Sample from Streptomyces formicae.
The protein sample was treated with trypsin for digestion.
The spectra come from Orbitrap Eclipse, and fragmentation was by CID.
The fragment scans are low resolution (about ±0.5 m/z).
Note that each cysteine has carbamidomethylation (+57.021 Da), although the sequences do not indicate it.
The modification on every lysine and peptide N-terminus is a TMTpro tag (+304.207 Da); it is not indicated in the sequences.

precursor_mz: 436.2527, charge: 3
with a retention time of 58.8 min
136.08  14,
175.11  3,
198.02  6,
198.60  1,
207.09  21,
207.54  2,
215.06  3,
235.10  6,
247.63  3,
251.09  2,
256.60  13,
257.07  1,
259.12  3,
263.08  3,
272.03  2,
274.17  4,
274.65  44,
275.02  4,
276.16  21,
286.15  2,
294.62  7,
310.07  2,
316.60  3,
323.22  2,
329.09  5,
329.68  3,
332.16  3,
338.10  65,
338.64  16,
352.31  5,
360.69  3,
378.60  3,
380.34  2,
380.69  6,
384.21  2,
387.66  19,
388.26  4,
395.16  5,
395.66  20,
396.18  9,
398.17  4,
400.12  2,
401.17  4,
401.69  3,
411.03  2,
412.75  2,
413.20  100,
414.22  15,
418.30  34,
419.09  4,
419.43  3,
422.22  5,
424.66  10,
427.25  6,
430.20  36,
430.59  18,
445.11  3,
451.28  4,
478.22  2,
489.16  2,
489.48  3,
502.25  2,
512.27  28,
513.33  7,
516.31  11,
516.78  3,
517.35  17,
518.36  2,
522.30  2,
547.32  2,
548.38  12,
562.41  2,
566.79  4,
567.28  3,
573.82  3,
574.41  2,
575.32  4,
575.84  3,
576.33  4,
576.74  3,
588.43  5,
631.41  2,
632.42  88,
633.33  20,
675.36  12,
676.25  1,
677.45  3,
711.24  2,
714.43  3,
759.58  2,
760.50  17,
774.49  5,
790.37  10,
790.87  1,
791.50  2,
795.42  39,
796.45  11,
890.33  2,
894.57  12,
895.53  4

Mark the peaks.
136.08,Imm-Y
175.11,y1
207.09,y3^2
256.60,y4^2
276.16,y2
338.10,y5^2
395.16,y3-H2O
395.66,y6^2
413.20,y3
414.22,y3+i
418.30,b1
430.20,precursor-H2O^3
512.27,y4
513.33,y4+i
516.31,b6^2
517.35,b2
518.36,b2+i
566.79,b7^2
632.42,b3
633.33,b3+i
675.36,y5
676.25,y5+i
790.37,y6
795.42,b4
796.45,b4+i
894.57,b5
895.53,b5+i

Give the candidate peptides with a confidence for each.
LVDYVHTR
Match confidence: 99%

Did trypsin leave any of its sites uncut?
The peptide contains none.

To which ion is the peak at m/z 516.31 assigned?
What appears at m/z 516.31 is b6^2, namely the first 6 residues (LVDYVH), charge 2+.

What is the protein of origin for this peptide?
Uroporphyrinogen decarboxylase (hemE, A0A291QHD5), residues 347 to 354.